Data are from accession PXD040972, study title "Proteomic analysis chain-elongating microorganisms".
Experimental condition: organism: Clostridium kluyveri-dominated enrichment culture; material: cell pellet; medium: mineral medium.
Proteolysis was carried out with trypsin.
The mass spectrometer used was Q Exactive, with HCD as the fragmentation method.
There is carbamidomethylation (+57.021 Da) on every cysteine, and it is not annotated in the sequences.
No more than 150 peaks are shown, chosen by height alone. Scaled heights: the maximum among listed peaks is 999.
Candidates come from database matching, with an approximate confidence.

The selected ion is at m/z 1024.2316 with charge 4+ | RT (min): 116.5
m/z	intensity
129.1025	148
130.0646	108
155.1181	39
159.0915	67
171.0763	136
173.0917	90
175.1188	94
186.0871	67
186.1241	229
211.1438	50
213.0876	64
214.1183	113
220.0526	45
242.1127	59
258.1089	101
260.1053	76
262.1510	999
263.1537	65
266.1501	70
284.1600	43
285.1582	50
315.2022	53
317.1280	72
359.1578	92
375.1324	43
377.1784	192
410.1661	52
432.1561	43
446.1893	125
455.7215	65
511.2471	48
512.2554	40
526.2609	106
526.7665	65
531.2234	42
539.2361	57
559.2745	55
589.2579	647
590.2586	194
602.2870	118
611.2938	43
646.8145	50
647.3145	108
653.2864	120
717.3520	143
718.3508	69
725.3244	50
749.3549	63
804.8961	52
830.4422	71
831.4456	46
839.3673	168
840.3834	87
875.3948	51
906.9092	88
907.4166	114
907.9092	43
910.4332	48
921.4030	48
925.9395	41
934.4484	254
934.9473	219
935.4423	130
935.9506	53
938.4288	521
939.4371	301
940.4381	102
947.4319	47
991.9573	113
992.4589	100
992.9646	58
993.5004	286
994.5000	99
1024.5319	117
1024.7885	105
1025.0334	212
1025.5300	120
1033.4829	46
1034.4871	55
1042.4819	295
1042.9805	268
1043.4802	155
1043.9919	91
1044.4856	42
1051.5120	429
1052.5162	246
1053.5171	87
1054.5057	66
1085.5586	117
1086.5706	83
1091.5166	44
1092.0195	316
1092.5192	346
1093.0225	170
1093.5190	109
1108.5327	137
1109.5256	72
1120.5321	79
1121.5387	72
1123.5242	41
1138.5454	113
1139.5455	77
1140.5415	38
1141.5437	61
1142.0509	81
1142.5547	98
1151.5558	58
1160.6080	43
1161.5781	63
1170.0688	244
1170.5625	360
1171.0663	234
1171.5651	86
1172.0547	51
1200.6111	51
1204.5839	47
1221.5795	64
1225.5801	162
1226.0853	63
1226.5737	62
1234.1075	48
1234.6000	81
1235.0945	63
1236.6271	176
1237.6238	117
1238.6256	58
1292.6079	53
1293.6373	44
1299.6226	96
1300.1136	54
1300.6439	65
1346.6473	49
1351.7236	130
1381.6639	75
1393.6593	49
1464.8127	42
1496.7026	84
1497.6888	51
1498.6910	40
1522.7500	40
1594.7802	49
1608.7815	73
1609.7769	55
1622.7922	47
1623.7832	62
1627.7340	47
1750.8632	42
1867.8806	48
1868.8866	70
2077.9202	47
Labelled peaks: 175.1188 -> y1; 262.1510 -> y2; 377.1784 -> y3; 589.2579 -> y5; 717.3520 -> y6; 830.4422 -> y7; 993.5004 -> y8; 1108.5327 -> y9; 1236.6271 -> y10; 1608.7815 -> y14; 804.8961 -> y14^2; 1867.8806 -> y17; 934.4484 -> y17^2; 991.9573 -> y18^2; 1042.4819 -> y19^2; 1092.0195 -> y20^2; 1141.5437 -> y21^2; 1170.0688 -> y22^2; 1234.1075 -> y23^2; 1299.6226 -> y24^2; 214.1183 -> b2; 539.2361 -> b5; 653.2864 -> b6; 839.3673 -> b7; 938.4288 -> b8; 1051.5120 -> b9; 526.2609 -> b9^2; 1138.5454 -> b10; 1381.6639 -> b13; 1496.7026 -> b14; 1627.7340 -> b15; 906.9092 -> b17^2; 1034.4871 -> b30^3; 1091.5166 -> y9-NH3; 925.9395 -> y17-NH3^2; 1033.4829 -> y19-H2O^2; 1225.5801 -> y23-NH3^2; 921.4030 -> b8-NH3; 1120.5321 -> b10-H2O; 1221.5795 -> b11-H2O; 611.2938 -> b11-H2O^2; 1292.6079 -> b12-H2O; 646.8145 -> b12-H2O^2; 647.3145 -> b12-NH3^2; 947.4319 -> b18-H2O^2; 186.1241 -> a2; 511.2471 -> a5; 910.4332 -> a8; 173.0917 -> internal TA; 186.0871 -> internal QG; 213.0876 -> internal PD; 258.1089 -> internal AAD; 260.1053 -> internal MQ; 285.1582 -> internal QGV; 317.1280 -> internal MQG; 359.1578 -> internal DKD; 375.1324 -> internal DMQ; 432.1561 -> internal DMQG; 159.0915 -> imm(W); 263.1537 -> y2 iso1; 526.7665 -> b9^2 iso1; 590.2586 -> y5 iso1; 718.3508 -> y6 iso1; 831.4456 -> y7 iso1; 907.4166 -> b17^2 iso1; 934.9473 -> y17^2 iso1; 935.4423 -> y17^2 iso2; 935.9506 -> y17^2 iso3; 939.4371 -> b8 iso1; 940.4381 -> b8 iso2; 992.4589 -> y18^2 iso1; 992.9646 -> y18^2 iso2; 994.5000 -> y8 iso1; 1042.9805 -> y19^2 iso1; 1043.4802 -> y19^2 iso2; 1052.5162 -> b9 iso1; 1053.5171 -> b9 iso2; 1092.5192 -> y20^2 iso1; 1093.0225 -> y20^2 iso2; 1093.5190 -> y20^2 iso3; 1121.5387 -> b10-H2O iso1; 1139.5455 -> b10 iso1; 1140.5415 -> b10 iso2; 1142.0509 -> y21^2 iso1; 1142.5547 -> y21^2 iso2; 1170.5625 -> y22^2 iso1; 1171.0663 -> y22^2 iso2; 1171.5651 -> y22^2 iso3; 1226.0853 -> y23-NH3^2 iso1; 1234.6000 -> y23^2 iso1; 1235.0945 -> y23^2 iso2; 1237.6238 -> y10 iso1; 1238.6256 -> y10 iso2; 1300.1136 -> y24^2 iso1; 1609.7769 -> y14 iso1; 1868.8866 -> y17 iso1
Rank 1: NVMGHNWVLSTAADMQGVVTDGMASGLDKDYLKPDDSR (prob. 99%)
PTMs: none | Calculated monoisotopic mass: 4092.8980 Da | Precursor error: -0.2 ppm | Bonds covered: 26 of 37 | Observed mass: 4092.897 Da